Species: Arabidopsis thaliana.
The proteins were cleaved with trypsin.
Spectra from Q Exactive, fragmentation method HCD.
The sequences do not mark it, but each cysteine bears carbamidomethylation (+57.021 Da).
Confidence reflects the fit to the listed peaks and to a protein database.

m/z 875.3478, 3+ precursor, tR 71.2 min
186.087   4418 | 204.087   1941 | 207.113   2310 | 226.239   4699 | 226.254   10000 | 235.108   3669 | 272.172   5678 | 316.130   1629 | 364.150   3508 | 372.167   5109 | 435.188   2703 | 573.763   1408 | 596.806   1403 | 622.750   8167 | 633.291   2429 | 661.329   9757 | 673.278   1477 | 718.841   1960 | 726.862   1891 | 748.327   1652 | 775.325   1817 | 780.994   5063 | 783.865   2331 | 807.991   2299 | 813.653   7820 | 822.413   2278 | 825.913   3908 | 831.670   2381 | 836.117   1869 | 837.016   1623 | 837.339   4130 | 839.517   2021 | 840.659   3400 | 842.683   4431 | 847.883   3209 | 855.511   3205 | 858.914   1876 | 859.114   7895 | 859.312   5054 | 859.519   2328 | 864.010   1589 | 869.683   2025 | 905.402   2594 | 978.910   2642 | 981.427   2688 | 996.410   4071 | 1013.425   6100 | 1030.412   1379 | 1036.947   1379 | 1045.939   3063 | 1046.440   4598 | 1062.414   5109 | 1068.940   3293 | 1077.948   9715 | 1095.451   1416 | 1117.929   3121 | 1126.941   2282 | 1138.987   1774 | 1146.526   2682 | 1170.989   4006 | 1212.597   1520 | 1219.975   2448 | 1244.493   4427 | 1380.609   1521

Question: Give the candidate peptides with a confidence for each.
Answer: NAWES[+79.9663]M[+15.9949]DEEDERVDEYGLGQR
P(correct): 0.99

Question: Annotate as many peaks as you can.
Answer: 186.087 b2 | 372.167 b3 | 596.806 y10^2 | 661.329 y11^2 | 718.841 y12^2 | 813.653 y19^3 | 822.413 y7 | 842.683 precursor-98^3 | 847.883 y14^2 | 905.402 y15^2 | 978.910 y16^2 | 1013.425 y17-98^2 | 1030.412 y17-64^2 | 1062.414 y17^2 | 1077.948 y18-98^2 | 1117.929 y18-18^2 | 1126.941 y18^2 | 1170.989 y19-98^2 | 1219.975 y19^2